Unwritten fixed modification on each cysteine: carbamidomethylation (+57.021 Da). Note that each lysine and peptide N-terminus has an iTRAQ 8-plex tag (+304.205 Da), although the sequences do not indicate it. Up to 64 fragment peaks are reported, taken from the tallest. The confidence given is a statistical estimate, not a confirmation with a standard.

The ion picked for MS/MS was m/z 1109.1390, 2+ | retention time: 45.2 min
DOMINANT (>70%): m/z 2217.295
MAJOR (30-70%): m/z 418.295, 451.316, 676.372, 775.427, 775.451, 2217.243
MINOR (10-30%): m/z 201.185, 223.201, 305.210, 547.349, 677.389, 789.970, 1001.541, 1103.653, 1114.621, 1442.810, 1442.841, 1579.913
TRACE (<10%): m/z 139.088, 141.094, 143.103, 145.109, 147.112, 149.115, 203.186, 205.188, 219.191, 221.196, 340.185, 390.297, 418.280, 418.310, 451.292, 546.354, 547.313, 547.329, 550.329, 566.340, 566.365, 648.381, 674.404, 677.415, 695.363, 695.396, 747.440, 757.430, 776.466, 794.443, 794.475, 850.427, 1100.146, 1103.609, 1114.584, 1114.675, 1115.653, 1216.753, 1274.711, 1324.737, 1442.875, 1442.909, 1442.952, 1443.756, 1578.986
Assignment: IEEVPELPLVVEDK - 99%
Monoisotopic mass: 2216.2765 Da
Intensity explained: 43%
Cleavages seen: 11 of 13
Protein's organism: Felis catus
Observed mass: 2216.263 Da
What each peak is:
305.210  intact tag
340.185  int(PEL)
390.297  a1
418.295  b1
451.316  y1
547.349  b2
566.340  y2
648.381  a3
676.372  b3
677.389  y3-H2O
695.396  y3
757.430  b4-H2O
775.451  b4
794.443  y4
1001.541  b6
1100.146  p-H2O^2
1103.653  y7
1114.621  b7
1216.753  y8
1324.737  b9
1442.841  y10

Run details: Species of origin: Felis catus. Experimental condition: time: 7 days post-infection. The proteins were cleaved with trypsin. Instrument = TripleTOF 5600.